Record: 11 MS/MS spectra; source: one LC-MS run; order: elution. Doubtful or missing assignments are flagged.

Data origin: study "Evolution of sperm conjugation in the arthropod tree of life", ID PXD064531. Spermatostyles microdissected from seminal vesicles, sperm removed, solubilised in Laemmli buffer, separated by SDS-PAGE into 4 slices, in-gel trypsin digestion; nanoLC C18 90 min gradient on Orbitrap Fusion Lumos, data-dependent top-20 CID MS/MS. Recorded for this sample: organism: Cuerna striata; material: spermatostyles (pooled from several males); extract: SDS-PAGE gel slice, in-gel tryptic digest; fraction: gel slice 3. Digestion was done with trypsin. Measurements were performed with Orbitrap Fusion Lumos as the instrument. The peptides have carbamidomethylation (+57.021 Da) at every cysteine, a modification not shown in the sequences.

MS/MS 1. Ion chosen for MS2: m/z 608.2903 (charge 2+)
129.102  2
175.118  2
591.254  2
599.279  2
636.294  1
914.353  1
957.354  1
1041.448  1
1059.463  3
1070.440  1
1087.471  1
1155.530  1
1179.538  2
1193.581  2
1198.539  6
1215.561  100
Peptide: KLNEEYGQGR and a sodium ion in place of a proton (+21.982 Da), position not fixed by the fragments
Conf.: possible
Fragment annotation: y1 175.12 | parent-H2O²⁺ 599.28 | b5 636.29 | y8-NH3 957.35 | b9 1041.45 | y9-NH3 1070.44 | y9 1087.47

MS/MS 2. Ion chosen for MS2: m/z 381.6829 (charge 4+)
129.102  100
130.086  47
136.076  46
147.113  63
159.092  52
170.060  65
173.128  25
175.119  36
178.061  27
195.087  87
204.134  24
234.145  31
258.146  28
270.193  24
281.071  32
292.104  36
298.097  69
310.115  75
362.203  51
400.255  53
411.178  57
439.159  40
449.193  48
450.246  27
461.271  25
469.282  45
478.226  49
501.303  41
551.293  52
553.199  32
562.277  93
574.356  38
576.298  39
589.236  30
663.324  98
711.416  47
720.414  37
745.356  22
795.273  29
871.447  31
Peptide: GHDENVCHLVSQK with an M+1 precursor
Conf.: confident
Fragment annotation: y1-H2O 129.10 | y1-NH3 130.09 | y1 147.11 | b2 195.09 | y2-NH3 258.15 | b3-H2O 292.10 | b3 310.12 | y3 362.20 | int(CHL) 411.18 | b4 439.16 | y4 461.27 | b5 553.20 | y5 574.36 | y6 711.42 | b7-NH3 795.27 | y7 871.45

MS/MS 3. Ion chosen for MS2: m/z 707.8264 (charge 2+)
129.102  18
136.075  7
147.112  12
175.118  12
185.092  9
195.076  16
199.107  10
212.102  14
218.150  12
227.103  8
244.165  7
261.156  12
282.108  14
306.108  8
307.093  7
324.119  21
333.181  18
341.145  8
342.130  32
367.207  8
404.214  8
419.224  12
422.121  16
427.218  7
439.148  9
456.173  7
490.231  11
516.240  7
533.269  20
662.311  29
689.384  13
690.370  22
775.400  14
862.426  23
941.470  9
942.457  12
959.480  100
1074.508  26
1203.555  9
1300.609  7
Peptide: unassigned

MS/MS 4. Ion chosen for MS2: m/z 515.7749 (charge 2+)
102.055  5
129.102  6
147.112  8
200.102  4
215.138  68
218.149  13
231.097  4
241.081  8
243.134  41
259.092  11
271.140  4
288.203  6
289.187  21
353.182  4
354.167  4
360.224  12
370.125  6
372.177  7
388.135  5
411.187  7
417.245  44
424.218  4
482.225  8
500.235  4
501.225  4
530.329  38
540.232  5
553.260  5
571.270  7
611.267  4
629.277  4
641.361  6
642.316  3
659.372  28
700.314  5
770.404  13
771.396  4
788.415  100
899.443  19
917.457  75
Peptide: QLEEAQRR with an M+1 precursor
Conf.: unlikely
Could also be: ISPSGEALEK - unlikely
More than one sequence is compatible with the scan.
Fragment annotation (best match): immonium E 102.06 | b3-H2O 353.18 | b3-NH3 354.17 | int(LEE) 372.18 | b4-H2O 482.23 | b4 500.24 | b5-H2O 553.26 | b5 571.27 | y6-H2O 770.40 | y6 788.42

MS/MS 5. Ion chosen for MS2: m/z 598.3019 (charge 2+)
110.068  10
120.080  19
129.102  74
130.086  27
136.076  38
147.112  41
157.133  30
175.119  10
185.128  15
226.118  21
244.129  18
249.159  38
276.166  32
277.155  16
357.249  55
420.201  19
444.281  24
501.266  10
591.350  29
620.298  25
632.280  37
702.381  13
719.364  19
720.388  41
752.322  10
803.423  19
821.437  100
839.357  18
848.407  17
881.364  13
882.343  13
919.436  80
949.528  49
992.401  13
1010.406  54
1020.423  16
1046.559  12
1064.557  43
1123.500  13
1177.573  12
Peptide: YLAEVATGDTR
Conf.: probable
Fragment annotation: immonium Y 136.08 | y1 175.12 | a2 249.16 | y2 276.17 | b2 277.16 | y6 620.30 | y7 719.36 | y8 848.41 | y9 919.44
Further peaks fit a co-eluting peptide: MDKTEFSPLK (2+, m/z 598.31): y1 147.11 | y3 357.25 | y4 444.28 | y5 591.35 | y6 720.39 | b6 752.32 | y7 821.44 | b7 839.36 | y8 949.53 | y9 1064.56

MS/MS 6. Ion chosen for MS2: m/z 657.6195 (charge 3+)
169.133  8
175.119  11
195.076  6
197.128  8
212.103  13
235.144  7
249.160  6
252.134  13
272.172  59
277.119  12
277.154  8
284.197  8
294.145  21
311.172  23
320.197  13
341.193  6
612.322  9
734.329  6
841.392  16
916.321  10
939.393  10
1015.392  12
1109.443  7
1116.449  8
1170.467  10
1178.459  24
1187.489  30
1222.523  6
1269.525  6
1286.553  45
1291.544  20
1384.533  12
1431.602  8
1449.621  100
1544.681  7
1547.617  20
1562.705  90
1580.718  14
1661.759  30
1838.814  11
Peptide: NPVIYVACDNDRDS(+79.97)PR
Conf.: likely
Fragment annotation: int(PV-CO) 169.13 | y1 175.12 | b2-NH3 195.08 | int(PV) 197.13 | b2 212.10 | int(IY-CO) 249.16 | y2 272.17 | int(IY) 277.15 | b3-NH3 294.15 | b3 311.17 | y3-H3PO4 341.19 | y5-H3PO4 612.32 | y7-H3PO4 841.39 | y9-H3PO4 1116.45 | y10-H3PO4 1187.49 | y11-H3PO4 1286.55 | y11 1384.53 | y12-H3PO4 1449.62 | y13-H3PO4 1562.71 | y14-H3PO4 1661.76

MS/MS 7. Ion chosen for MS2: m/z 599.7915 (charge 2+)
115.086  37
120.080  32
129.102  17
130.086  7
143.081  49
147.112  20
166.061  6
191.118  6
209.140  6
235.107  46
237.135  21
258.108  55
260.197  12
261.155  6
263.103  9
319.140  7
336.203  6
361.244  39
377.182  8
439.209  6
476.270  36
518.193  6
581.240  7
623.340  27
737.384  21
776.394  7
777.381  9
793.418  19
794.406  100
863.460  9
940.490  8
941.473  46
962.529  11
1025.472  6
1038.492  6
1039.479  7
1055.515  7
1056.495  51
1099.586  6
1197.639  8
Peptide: AADFGNFN(+0.98)TIK
Conf.: confident
Fragment annotation: a2 115.09 | immonium F 120.08 | y1-H2O 129.10 | y1-NH3 130.09 | b2 143.08 | y1 147.11 | int(DF-CO) 235.11 | b3 258.11 | y2 260.20 | int(DF) 263.10 | int(FGN) 319.14 | y3 361.24 | y4 476.27 | y5 623.34 | y6 737.38 | y7-H2O 776.39 | y7-NH3 777.38 | y7 794.41 | y8 941.47 | y9-H2O 1038.49 | y9-NH3 1039.48 | y9 1056.50

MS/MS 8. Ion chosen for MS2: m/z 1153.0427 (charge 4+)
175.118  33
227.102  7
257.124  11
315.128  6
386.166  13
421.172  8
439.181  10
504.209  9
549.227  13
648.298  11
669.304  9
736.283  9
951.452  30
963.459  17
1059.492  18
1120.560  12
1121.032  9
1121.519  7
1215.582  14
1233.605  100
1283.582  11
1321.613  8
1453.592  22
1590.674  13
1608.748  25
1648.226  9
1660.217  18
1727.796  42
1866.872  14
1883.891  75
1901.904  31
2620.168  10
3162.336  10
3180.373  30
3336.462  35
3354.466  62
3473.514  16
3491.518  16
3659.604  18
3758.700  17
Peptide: AGQEYVLAVSVHPYQNSQPEQHEDHRPYDNRPQGFPFDR with an M+1 precursor
Conf.: probable
Fragment annotation: y1 175.12 | int(PE) 227.10 | b3 257.12 | int(GQE) 315.13 | b4 386.17 | int(QEY) 421.17 | b5 549.23 | b6 648.30 | int(PEQHED) 736.28 | y15²⁺ 951.45 | y8 963.46 | y10-H2O 1215.58 | y10 1233.61 | y13 1608.75 | y15-H2O 1883.89 | y15 1901.90 | y21-NH3 2620.17 | y27-H2O 3336.46 | y27 3354.47 | y28-H2O 3473.51 | y28 3491.52 | y30-H2O 3659.60 | y31-H2O 3758.70

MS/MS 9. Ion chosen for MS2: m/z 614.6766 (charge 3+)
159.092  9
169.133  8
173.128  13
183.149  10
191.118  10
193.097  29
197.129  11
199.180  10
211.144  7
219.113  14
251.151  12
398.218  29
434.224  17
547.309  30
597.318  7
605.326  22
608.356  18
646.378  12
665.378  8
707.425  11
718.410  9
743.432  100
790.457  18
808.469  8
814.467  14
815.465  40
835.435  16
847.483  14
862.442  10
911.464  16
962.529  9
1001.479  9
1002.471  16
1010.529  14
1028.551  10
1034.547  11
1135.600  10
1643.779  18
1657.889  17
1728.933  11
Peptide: unassigned

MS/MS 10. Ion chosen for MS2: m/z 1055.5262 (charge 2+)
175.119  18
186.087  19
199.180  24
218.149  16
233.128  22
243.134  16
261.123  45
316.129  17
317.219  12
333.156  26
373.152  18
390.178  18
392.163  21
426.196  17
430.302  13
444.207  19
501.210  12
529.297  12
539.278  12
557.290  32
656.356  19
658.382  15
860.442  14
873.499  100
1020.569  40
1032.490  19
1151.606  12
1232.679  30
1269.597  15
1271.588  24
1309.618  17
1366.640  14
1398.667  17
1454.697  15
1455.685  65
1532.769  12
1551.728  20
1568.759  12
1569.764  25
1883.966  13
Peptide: unassigned

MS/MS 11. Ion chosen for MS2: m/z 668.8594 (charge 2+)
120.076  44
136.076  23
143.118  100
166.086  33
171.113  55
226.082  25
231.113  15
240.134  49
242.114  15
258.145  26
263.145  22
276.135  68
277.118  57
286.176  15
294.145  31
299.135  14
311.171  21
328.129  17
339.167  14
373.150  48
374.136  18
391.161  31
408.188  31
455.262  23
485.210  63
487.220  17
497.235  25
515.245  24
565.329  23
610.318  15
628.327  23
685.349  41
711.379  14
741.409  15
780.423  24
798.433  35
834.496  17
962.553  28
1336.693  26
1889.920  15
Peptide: GISATTTALLNQF
Conf.: probable
Fragment annotation: a2 143.12 | y1 166.09 | b2 171.11 | b3-H2O 240.13 | b3 258.15 | y2-H2O 276.14 | y2-NH3 277.12 | int(TAL) 286.18 | y2 294.15 | b4-H2O 311.17 | y3-NH3 391.16 | y3 408.19 | b8-H2O 685.35 | b9-H2O 798.43